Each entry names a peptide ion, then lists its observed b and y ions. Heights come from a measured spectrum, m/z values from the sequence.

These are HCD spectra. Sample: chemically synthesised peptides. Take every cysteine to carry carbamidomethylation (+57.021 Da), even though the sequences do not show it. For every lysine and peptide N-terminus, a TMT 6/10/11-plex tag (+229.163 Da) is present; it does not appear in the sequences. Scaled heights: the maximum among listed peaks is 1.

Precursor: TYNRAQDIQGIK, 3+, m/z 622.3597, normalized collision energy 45
331.218   0.490 "b1"
376.276   1.000 "y1"
382.716   0.170 "b4²⁺"
418.235   0.020 "b5²⁺"
482.264   0.140 "b6²⁺"
489.360   0.210 "y2"
494.281   0.460 "b2"
539.778   0.810 "b7²⁺"
546.381   0.650 "y3"
596.320   0.050 "b8²⁺"
608.324   0.330 "b3"
660.349   0.130 "b9²⁺"
674.440   0.270 "y4"
688.860   0.130 "b10²⁺"
745.402   0.020 "b11²⁺"
764.425   0.050 "b4"
787.524   0.190 "y5"
835.462   0.080 "b5"
902.551   0.060 "y6"
963.521   0.050 "b6"
1030.609   0.020 "y7"
1078.548   0.360 "b7"
1101.646   0.050 "y8"
1191.632   0.050 "b8"
1376.712   0.040 "b10"

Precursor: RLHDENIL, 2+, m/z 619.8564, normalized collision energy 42
132.102   0.040 "y1"
245.186   0.030 "y2"
376.224   1.000 "b4²⁺"
386.271   0.150 "b1"
440.746   0.450 "b5²⁺"
497.767   0.860 "b6²⁺"
499.355   0.050 "b2"
554.309   0.030 "b7²⁺"
636.414   0.040 "b3"
740.357   0.010 "y6"
751.441   0.120 "b4"
880.484   0.040 "b5"
994.527   0.130 "b6"

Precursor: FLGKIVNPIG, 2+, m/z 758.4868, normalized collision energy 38
189.123   0.020 "y2"
286.176   0.140 "y3"
377.239   0.120 "b1"
400.219   0.030 "y4"
490.323   0.060 "b2"
509.347   0.310 "b5²⁺"
547.344   0.020 "b3"
558.881   0.300 "b6²⁺"
615.902   1.000 "b7²⁺"
664.429   0.170 "b8²⁺"
720.971   0.090 "b9²⁺"
904.602   0.070 "b4"
1017.686   0.060 "b5"
1026.651   0.030 "y8"
1116.755   0.040 "b6"
1139.735   0.020 "y9"
1230.797   0.070 "b7"

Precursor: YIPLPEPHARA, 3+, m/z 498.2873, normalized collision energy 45
227.630   0.070 "y4²⁺"
246.156   0.080 "y2"
276.156   0.020 "y5²⁺"
317.193   0.100 "y3"
454.252   0.090 "y4"
506.318   1.000 "b2"
551.305   0.360 "y5"
603.370   0.050 "b3"
680.347   0.030 "y6"
716.454   0.090 "b4"
777.400   0.110 "y7"

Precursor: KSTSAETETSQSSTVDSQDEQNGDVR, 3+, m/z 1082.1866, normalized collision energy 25
175.119   0.169 "y1"
274.187   0.843 "y2"
446.236   0.241 "y4"
531.813   0.169 "b6²⁺"
560.279   0.229 "y5"
646.859   0.349 "b8²⁺"
688.337   0.120 "y6"
697.382   0.349 "b9²⁺"
740.898   0.289 "b10²⁺"
804.928   0.542 "b11²⁺"
817.380   0.398 "y7"
848.444   0.832 "b12²⁺"
891.960   0.518 "b13²⁺"
932.407   0.301 "y8"
942.484   0.446 "b14²⁺"
992.018   1.000 "b15²⁺"
1049.531   0.940 "b16²⁺"
1060.465   0.181 "y9"
1093.047   0.193 "b17²⁺"
1147.497   0.590 "y10"
1157.077   0.157 "b18²⁺"
1214.590   0.434 "b19²⁺"
1262.524   0.855 "y11"
1279.111   0.277 "b20²⁺"
1361.593   0.253 "y12"
1462.641   0.193 "y13"
1486.186   0.385 "b24²⁺"
1535.720   0.133 "b25²⁺"
1549.672   0.229 "y14"
1636.704   0.205 "y15"

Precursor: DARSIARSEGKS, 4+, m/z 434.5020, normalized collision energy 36
106.050   0.030 "y1"
286.671   0.050 "b3²⁺"
330.187   0.010 "b4²⁺"
333.868   0.020 "b7³⁺"
345.197   0.560 "b1"
386.729   0.020 "b5²⁺"
405.893   0.020 "b9³⁺"
416.234   0.030 "b2"
422.248   0.050 "b6²⁺"
463.308   0.030 "y2"
464.270   1.000 "y11³⁺"
482.275   0.130 "y7²⁺"
520.329   0.100 "y3"
538.817   0.060 "y8²⁺"
543.815   0.010 "b8²⁺"
582.333   0.160 "y9²⁺"
608.336   0.020 "b9²⁺"
636.847   0.030 "b10²⁺"
649.372   0.020 "y4"
736.404   0.020 "y5"

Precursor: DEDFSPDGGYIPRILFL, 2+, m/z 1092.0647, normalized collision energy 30
279.170   0.060 "y2"
345.197   0.220 "b1"
474.240   0.170 "b2"
589.267   0.930 "b3"
736.335   0.210 "b4"
758.492   0.250 "y6"
823.367   0.370 "b5"
839.899   0.220 "b13²⁺"
871.576   0.070 "y7"
952.983   0.310 "b15²⁺"
1026.517   0.250 "b16²⁺"
1035.447   1.000 "b7"
1148.683   0.990 "y10"
1312.553   0.120 "b10"
1360.762   0.290 "y12"
1425.637   0.230 "b11"
1447.794   0.190 "y13"
1594.863   0.270 "y14"
1709.890   0.070 "y15"
1838.932   0.060 "y16"

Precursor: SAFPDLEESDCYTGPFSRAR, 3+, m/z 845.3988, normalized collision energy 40
175.119   0.440 "y1"
246.156   0.110 "y2"
317.202   0.300 "b1"
367.209   0.060 "y6²⁺"
388.239   0.570 "b2"
395.720   0.070 "y7²⁺"
402.257   0.020 "y3"
446.243   0.070 "y8²⁺"
489.289   0.020 "y4"
527.775   0.030 "y9²⁺"
535.308   0.860 "b3"
607.790   0.330 "y10²⁺"
632.361   0.020 "b4"
665.304   0.020 "y11²⁺"
708.820   0.070 "y12²⁺"
733.410   0.060 "y6"
747.387   1.000 "b5"
790.432   0.090 "y7"
860.472   0.210 "b6"
891.480   0.080 "y8"
894.404   0.100 "y15²⁺"
989.514   0.190 "b7"
1000.444   0.040 "y17²⁺"
1054.543   0.040 "y9"
1118.557   0.080 "b8"
1180.539   0.050 "b19²⁺"
1214.573   0.060 "y10"
1320.616   0.080 "b10"

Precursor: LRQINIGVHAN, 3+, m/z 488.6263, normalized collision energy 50
133.061   0.300 "y1"
204.098   0.050 "y2"
250.181   0.110 "b2²⁺"
314.211   0.130 "b3²⁺"
341.157   0.030 "y3"
343.254   0.100 "b1"
370.753   0.090 "b4²⁺"
427.774   1.000 "b5²⁺"
484.316   0.140 "b6²⁺"
499.355   0.150 "b2"
512.827   0.380 "b7²⁺"
627.414   0.030 "b3"
740.498   0.030 "b4"
854.541   0.170 "b5"
967.625   0.020 "b6"
1024.646   0.100 "b7"

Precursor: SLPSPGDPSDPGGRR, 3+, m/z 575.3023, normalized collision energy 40
175.119   0.120 "y1"
223.135   0.010 "y4²⁺"
271.662   1.000 "y5²⁺"
317.202   0.150 "b1"
421.217   0.160 "y8²⁺"
430.286   0.250 "b2"
445.263   0.040 "y4"
527.339   0.010 "b3"
542.316   0.160 "y5"
614.371   0.130 "b4"
744.375   0.010 "y7"
768.445   0.020 "b6"
841.427   0.020 "y8"
883.472   0.140 "b7"
1182.584   0.020 "b10"

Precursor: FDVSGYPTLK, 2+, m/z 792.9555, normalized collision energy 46
376.276   0.260 "y1"
377.239   0.180 "b1"
489.360   0.120 "y2"
492.266   1.000 "b2"
590.407   0.040 "y3"
591.334   0.150 "b3"
678.366   0.170 "b4"
687.460   0.170 "y4"
735.387   0.220 "b5"
850.524   0.010 "y5"
898.451   0.050 "b6"

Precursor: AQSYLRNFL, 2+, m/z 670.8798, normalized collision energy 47
132.102   0.060 "y1"
279.170   0.080 "y2"
301.207   0.540 "b1"
429.266   0.560 "b2"
474.777   0.100 "b6²⁺"
516.298   1.000 "b3"
549.314   0.100 "y4"
605.333   0.020 "b8²⁺"
679.361   0.620 "b4"
792.445   0.170 "b5"
825.462   0.040 "y6"
912.494   0.030 "y7"